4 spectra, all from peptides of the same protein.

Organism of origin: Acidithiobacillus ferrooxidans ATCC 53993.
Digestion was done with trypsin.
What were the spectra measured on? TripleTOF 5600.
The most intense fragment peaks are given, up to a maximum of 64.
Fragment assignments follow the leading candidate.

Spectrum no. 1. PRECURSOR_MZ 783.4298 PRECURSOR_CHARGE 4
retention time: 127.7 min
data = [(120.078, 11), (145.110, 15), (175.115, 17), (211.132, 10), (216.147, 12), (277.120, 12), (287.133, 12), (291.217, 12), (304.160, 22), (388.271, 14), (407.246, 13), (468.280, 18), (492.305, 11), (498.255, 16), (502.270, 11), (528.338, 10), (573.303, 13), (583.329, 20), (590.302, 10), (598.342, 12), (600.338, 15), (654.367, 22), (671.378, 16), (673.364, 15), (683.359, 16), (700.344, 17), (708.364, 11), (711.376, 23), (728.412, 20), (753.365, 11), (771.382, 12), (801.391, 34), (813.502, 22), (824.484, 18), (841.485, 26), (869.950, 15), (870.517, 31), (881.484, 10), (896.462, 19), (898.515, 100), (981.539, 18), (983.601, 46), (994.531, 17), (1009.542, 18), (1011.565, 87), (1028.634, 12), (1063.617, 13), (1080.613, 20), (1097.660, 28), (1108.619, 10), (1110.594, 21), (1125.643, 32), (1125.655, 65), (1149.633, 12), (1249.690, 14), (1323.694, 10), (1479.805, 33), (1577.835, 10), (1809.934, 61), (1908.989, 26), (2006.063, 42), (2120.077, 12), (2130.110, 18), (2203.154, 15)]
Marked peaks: y1 +R (175.115), y2 +E (304.160), y7 (801.391), y9 +PL (1011.565), y10 +V (1110.594), y13 +NVR (1479.805), y16^2+ +GSD (869.950), y17 +A (1809.934), y18 +V (1908.989), y19 +P (2006.063), y20 +N (2120.077), y26^2+ (1323.694), b1 +[+144.1021]-A (216.147), b5 (671.378), b6 +G (728.412), b7 +L (841.485), b8 +G (898.515), b10 +LN (1125.655), b24^2+ (1249.690), y2-17 (287.133), y9-17 (994.531), y14-17 (1577.835), y17-18^2+ (896.462), b4-17 (583.329), b5-17 (654.367), b6-17 (711.376), b7-17 (824.484), b8-17 (881.484), b10-17 (1108.619), a7 (813.502), a8 (870.517), PALSE internal (498.255), cleaved tag (145.110)
Best candidate: [+144.1021]-AIRDAGLGLNPVAGSDNVRVPLPALSEER - confident

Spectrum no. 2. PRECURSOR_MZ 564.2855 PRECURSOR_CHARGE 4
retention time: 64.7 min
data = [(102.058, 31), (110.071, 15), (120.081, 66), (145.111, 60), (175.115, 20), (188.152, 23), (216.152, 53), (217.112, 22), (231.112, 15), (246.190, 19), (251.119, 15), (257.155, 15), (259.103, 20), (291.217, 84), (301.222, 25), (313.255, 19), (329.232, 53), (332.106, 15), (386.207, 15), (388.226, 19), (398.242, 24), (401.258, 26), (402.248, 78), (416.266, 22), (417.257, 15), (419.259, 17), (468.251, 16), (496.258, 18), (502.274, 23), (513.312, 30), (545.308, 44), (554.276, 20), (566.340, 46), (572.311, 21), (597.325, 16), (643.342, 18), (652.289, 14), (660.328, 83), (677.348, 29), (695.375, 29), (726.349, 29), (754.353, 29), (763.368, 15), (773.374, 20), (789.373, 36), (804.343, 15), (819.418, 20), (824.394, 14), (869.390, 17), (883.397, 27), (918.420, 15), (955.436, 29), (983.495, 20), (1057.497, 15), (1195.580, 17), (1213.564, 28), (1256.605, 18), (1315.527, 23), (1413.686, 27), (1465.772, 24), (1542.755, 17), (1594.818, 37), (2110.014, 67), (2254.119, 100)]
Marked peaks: y1 +K[+144.1021] (291.217), y3 +FQ (566.340), y4 +E (695.375), y10 (1465.772), y11 +E (1594.818), b2 +[+144.1021]-AI (329.232), b3 +S (416.266), b4 +E (545.308), b5 +D (660.328), b6 +E (789.373), b7 +E (918.420), y2-17 (402.248), b8-17 (1057.497), b11-17 (1413.686), a1 (188.152), prec (2254.119), imm. F (120.081), cleaved tag (145.111)
Best candidate: [+144.1021]-AISEDEERRAEEEFQK[+144.1021] - confident

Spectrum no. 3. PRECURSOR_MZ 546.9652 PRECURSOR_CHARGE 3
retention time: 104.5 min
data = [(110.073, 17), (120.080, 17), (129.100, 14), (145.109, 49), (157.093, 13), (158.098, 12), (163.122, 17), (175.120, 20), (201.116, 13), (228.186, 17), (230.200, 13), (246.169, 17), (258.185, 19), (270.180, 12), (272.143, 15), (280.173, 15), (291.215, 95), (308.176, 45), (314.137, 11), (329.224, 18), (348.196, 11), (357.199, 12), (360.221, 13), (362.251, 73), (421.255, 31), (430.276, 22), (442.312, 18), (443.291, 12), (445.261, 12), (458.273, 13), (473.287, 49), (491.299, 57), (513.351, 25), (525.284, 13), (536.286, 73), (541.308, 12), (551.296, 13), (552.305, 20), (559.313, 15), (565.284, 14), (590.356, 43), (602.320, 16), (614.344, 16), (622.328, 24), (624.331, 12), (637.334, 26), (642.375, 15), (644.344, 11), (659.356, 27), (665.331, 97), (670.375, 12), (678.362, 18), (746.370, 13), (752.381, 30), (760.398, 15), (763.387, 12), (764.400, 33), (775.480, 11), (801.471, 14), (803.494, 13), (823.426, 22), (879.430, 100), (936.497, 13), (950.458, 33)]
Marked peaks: y1 +K[+144.1021] (291.215), y2 +A (362.251), y3 +E (491.299), y4 +V (590.356), y9^2+ (552.305), b1 +[+144.1021]-Y (308.176), b2 +I (421.255), b3 +D (536.286), b4 +E (665.331), b5 +V (764.400), b6 +D (879.430), b7 +A (950.458), y3-18 (473.287), b5-18 (746.370), a1 (280.173), a4 (637.334), AVV internal (270.180), cleaved tag (145.109)
Best candidate: [+144.1021]-YIDEVDAVVEAK[+144.1021] - confident

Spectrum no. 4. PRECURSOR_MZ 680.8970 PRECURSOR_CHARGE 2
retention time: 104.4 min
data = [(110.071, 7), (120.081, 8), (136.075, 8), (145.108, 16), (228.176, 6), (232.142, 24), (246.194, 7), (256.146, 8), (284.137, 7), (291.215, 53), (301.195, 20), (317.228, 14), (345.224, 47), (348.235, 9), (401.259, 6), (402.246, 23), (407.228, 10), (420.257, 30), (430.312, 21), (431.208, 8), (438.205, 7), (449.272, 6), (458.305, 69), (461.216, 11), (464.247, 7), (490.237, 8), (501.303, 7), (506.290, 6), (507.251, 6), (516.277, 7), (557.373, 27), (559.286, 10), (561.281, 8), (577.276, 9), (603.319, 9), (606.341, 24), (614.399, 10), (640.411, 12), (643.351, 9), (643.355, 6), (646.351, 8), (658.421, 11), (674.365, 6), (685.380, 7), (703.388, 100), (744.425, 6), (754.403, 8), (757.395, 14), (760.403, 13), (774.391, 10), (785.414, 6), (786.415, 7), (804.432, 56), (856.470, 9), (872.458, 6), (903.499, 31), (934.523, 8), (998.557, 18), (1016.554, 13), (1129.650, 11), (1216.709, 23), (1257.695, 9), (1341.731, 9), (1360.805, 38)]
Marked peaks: y1 +K[+144.1021] (291.215), y2 +E (420.257), y3 +W (606.341), y4 +P (703.388), y5 +T (804.432), y6 +V (903.499), y8 +LL (1129.650), b1 +[+144.1021]-S (232.142), b2 +L (345.224), b3 +L (458.305), b4 +V (557.373), b5 +T (658.421), y2-18 (402.246), y4-18 (685.380), y5-18 (786.415), y7-18 (998.557), b5-18 (640.411), a2 (317.228), a3 (430.312), prec (1360.805), PW internal (284.137), cleaved tag (145.108)
Best candidate: [+144.1021]-SLLVTPWEK[+144.1021] - confident

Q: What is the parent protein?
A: Ribosome-recycling factor (frr, A0A2W1KH42).

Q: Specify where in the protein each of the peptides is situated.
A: SLLVTPWEK (65-73), AIRDAGLGLNPVAGSDNVRVPLPALSEER (82-110), AISEDEERRAEEEFQK (148-163), YIDEVDAVVEAK (168-179).

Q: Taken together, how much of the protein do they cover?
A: The protein has 186 residues and they cover 66 of them (35%).